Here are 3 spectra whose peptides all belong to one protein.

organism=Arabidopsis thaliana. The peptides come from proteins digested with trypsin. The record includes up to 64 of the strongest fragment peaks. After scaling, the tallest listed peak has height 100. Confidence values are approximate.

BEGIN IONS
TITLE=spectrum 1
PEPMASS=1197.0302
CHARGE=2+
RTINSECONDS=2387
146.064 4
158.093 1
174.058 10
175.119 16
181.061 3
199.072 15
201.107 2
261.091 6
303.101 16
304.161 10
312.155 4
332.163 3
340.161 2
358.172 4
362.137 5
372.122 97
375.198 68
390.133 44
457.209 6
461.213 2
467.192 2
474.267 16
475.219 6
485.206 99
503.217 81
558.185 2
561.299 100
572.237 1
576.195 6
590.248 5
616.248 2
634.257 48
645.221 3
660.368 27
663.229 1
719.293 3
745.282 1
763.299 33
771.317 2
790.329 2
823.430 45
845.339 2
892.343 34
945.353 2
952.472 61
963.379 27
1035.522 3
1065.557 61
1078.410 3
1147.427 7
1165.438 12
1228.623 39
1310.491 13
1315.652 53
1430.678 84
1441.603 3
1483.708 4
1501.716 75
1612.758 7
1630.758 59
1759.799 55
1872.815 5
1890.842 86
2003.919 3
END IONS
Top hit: [Acetyl]-MESIMEEADSYIEYVSVAER
Posterior probability: 99%
Fragment assignments:
  146.064 a1
  158.093 y1-NH3
  174.058 b1
  175.119 y1
  261.091 int ME
  303.101 b2
  304.161 y2
  332.163 int SIM
  358.172 y3-NH3
  362.137 a3
  372.122 b3-H2O
  375.198 y3
  390.133 b3
  474.267 y4
  475.219 a4
  485.206 b4-H2O
  503.217 b4
  561.299 y5
  616.248 b5-H2O
  634.257 b5
  660.368 y6
  745.282 b6-H2O
  763.299 b6
  823.430 y7
  892.343 b7
  952.472 y8
  963.379 b8
  1065.557 y9
  1078.410 b9
  1147.427 b10-H2O
  1165.438 b10
  1228.623 y10
  1310.491 b11-H2O
  1315.652 y11
  1430.678 y12
  1483.708 y13-H2O
  1501.716 y13
  1612.758 y14-H2O
  1630.758 y14
  1759.799 y15
  1872.815 y16-H2O
  1890.842 y16
  2003.919 y17

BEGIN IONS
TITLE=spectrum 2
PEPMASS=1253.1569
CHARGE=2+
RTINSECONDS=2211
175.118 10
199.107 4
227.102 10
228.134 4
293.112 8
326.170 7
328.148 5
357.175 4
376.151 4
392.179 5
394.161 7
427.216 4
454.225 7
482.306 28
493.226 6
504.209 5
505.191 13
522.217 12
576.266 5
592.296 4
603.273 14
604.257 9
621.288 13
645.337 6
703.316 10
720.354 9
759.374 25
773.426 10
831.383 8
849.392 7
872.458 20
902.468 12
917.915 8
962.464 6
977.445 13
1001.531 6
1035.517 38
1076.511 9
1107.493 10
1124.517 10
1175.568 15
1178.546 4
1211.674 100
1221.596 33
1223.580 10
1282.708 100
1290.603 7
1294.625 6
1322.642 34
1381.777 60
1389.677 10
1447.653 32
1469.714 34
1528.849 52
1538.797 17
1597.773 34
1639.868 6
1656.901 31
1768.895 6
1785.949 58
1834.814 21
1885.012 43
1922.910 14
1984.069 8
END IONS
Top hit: QTYEVVEQFVAPLVEAGYPPLR
Posterior probability: 99%
Fragment assignments:
  175.118 y1
  293.112 int YE
  357.175 int VEQ
  376.151 b3-NH3
  392.179 int YEV
  394.161 int TYE
  482.306 y4
  493.226 int TYEV
  504.209 b4-H2O
  505.191 b4-NH3
  522.217 b4
  603.273 b5-H2O
  604.257 b5-NH3
  621.288 b5
  703.316 b6-NH3
  720.354 b6
  773.426 y7
  831.383 b7-H2O
  849.392 b7
  902.468 y8
  977.445 b8
  1001.531 y9
  1107.493 b9-NH3
  1124.517 b9
  1211.674 y11
  1223.580 b10
  1282.708 y12
  1294.625 b11
  1381.777 y13
  1528.849 y14
  1639.868 y15-NH3
  1656.901 y15
  1768.895 y16-NH3
  1785.949 y16
  1885.012 y17
  1984.069 y18

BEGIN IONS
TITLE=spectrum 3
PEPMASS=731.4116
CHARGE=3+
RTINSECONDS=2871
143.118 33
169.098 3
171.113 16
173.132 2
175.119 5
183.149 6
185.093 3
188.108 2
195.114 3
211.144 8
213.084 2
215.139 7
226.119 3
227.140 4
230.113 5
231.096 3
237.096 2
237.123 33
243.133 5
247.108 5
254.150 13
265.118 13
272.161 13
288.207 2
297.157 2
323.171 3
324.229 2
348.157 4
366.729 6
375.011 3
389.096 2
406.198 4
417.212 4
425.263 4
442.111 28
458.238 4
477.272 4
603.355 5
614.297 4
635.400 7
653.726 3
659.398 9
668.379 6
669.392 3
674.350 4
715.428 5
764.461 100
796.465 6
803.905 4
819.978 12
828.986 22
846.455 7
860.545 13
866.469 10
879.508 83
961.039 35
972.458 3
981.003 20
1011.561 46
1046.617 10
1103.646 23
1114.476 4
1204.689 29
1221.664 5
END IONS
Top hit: GITYTEPLLTGWKPPLHIR
Posterior probability: 99%
Fragment assignments:
  143.118 a2
  171.113 b2
  175.119 y1
  183.149 int PL-CO
  195.114 int PP
  211.144 int PL
  215.139 int IT
  231.096 int TE
  237.123 int TY-CO
  247.108 int TY-H2O
  254.150 b3-H2O
  265.118 int TY
  272.161 b3
  288.207 y2
  324.229 int PLL
  366.729 y6^2
  417.212 b4-H2O
  425.263 y3
  458.238 int LTGW
  635.400 y5
  659.398 y11^2
  668.379 int PLLTGW
  715.428 y6-NH3
  764.461 y13^2
  819.978 y14-H2O^2
  828.986 y14^2
  860.545 y7
  879.508 y15^2
  961.039 y16^2
  1011.561 y17^2
  1046.617 y8
  1103.646 y9
  1204.689 y10

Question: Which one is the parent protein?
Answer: DEAD-box ATP-dependent RNA helicase 35 (RH35, Q9LU46).

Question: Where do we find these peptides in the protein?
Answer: MESIMEEADSYIEYVSVAER (1-20), GITYTEPLLTGWKPPLHIR (100-118), QTYEVVEQFVAPLVEAGYPPLR (237-258).

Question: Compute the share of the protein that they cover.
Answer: 10% of the sequence (61 out of 591 residues).